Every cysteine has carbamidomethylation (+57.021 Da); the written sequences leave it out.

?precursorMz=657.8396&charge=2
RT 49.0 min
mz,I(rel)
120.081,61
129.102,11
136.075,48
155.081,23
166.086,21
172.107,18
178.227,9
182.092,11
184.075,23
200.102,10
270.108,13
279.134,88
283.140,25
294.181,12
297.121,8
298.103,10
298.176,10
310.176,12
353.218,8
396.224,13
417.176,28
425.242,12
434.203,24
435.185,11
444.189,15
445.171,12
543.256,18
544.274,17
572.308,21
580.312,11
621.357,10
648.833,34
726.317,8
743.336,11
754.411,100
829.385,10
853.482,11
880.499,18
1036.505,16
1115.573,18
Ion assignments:
310.18  y2
544.27  y4
754.41  y6
853.48  y7
1115.57  y9
200.10  b2
129.10  y1-18
182.09  b2-18
297.12  b3-18
298.10  b3-17
444.19  b4-18
445.17  b4-17
543.26  b5-18
172.11  a2
648.83  p-18(2+)
298.18  internal-PIS
120.08  imm(F)
136.08  imm(Y)
Peptide: QADFVPISFYK (almost certain)
Molecular formula: C64H91N13O17
Explained intensity: 51%
Backbone bonds with an ion: 5 of 10
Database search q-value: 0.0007
Species: Homo sapiens
Precursor neutral mass: 1313.665 Da

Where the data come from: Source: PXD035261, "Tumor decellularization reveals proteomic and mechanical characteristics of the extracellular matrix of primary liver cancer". This one is from Homo sapiens. Digest: trypsin. The mass spectrometer used was Orbitrap Fusion Lumos, with HCD as the fragmentation method.